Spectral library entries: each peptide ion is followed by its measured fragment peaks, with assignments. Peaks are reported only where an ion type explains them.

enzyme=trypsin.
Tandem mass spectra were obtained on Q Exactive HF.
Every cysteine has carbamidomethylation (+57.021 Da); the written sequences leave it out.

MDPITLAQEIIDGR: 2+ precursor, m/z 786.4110
[
175.119(339) "y1"
232.140(1000) "y2"
247.076(142) "b2"
294.181(240) "internal-PIT-H2O"
312.191(381) "internal-PIT"
326.170(97) "internal-DPI"
344.126(93) "b3"
457.214(66) "b4"
540.246(65) "b5-H2O"
702.377(124) "y6"
830.434(337) "y7"
901.471(724) "y8"
1014.554(422) "y9"
1115.600(677) "y10"
]
Reliability: 99%

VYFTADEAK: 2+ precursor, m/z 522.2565
[
74.061(29) "immonium T"
84.045(55) "immonium E-H2O"
84.081(84) "immonium K-NH3"
102.055(23) "immonium E"
120.081(160) "immonium F"
129.102(135) "y1-H2O"
130.086(30) "y1-NH3"
136.076(1000) "immonium Y"
145.097(23) "internal-TA-CO"
147.113(88) "y1"
173.092(62) "internal-TA"
187.071(22) "internal-AD"
200.140(12) "y2-H2O"
201.087(18) "internal-EA"
201.124(19) "y2-NH3"
218.150(115) "y2"
221.128(18) "internal-FT-CO"
231.113(16) "internal-FT-H2O"
235.144(495) "a2"
245.077(23) "internal-DE"
249.124(52) "internal-FT"
263.139(108) "b2"
288.118(30) "internal-TAD"
316.113(73) "internal-ADE"
329.181(52) "y3-H2O"
347.192(20) "y3"
462.217(55) "y4"
533.258(104) "y5"
634.305(125) "y6"
763.361(21) "y7-H2O"
781.368(154) "y7"
944.425(29) "y8"
]
Reliability: 99%